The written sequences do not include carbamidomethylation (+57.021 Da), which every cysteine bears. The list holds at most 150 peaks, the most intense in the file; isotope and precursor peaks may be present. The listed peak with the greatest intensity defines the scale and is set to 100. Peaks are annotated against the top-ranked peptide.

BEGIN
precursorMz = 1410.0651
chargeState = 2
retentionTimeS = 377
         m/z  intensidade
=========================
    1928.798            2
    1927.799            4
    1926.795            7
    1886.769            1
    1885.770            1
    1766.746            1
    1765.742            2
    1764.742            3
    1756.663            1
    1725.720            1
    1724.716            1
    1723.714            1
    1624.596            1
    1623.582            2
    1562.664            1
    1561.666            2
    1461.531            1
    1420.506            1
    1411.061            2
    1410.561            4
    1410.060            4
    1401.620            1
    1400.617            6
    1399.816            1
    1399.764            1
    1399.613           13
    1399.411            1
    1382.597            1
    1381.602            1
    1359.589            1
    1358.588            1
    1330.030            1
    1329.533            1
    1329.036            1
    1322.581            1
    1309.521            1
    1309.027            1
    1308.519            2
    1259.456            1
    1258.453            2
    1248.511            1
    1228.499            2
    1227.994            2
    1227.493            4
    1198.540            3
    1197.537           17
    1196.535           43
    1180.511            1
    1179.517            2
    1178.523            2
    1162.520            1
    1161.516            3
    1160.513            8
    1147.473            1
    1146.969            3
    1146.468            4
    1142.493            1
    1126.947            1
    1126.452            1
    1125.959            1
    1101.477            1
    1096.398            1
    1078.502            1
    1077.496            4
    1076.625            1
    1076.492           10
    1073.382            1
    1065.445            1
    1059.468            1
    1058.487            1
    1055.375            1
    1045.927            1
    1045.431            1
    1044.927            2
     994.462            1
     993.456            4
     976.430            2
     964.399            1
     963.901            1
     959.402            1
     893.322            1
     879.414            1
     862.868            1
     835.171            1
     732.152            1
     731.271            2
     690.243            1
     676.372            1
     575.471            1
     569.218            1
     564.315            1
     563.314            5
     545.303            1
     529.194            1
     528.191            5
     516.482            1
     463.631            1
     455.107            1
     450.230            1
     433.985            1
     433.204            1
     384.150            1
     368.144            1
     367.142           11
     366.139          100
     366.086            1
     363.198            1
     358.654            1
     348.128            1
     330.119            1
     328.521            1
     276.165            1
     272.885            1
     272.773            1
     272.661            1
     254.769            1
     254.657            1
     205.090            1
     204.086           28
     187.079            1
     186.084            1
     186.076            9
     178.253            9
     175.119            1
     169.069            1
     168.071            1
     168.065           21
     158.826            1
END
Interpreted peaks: nothing assigned
Suggested sequence: unassigned

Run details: Sample origin: Homo sapiens. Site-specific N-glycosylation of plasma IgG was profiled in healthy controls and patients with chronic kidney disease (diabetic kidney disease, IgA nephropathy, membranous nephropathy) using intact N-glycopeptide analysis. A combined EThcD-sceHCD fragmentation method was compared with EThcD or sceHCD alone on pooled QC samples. The digestion used trypsin. The instrument was Orbitrap Fusion Lumos, and the fragmentation method was HCD.